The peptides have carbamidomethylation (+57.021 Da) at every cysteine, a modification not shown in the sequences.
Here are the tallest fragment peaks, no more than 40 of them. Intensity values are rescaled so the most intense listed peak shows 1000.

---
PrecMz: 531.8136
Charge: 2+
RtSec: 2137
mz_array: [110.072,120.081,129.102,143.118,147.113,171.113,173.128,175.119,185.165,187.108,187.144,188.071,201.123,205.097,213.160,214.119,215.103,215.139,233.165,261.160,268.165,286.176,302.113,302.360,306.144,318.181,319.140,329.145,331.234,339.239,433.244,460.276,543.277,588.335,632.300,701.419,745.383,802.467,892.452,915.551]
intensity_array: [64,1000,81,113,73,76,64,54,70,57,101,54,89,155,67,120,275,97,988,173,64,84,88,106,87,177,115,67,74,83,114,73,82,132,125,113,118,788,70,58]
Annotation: 147.113 is y1 | 331.234 is y3 | 460.276 is y4 | 588.335 is y5 | 701.419 is y6 | 802.467 is y7 | 915.551 is y8 | 261.160 is b2 | 129.102 is y1-H2O | 233.165 is a2 | 187.144 is internal-IT-CO | 215.139 is internal-IT | 329.145 is internal-QEA | 120.081 is imm(F)
Proposed peptide: FITLQEALK
How sure: very high, 99%
Next best: none close
Mass error: +0.5 ppm; Matched intensity: 60%; Bond coverage: 7 of 8; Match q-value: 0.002; Observed mass: 1061.613 Da; Residues whose order the peaks leave open: A7-L8

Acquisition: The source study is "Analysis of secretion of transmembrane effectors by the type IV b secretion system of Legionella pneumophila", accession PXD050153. The specimen is from Legionella pneumophila. Sucrose gradient membrane fractionation into 12 fractions, optional 8 M urea extraction, SDS-PAGE, in-gel trypsin/chymotrypsin digestion; Easy-nLC 1200 reversed phase 57 or 87 min gradient, Q Exactive HF data-dependent HCD. The digestion used trypsin. The experiment used HCD for fragmentation.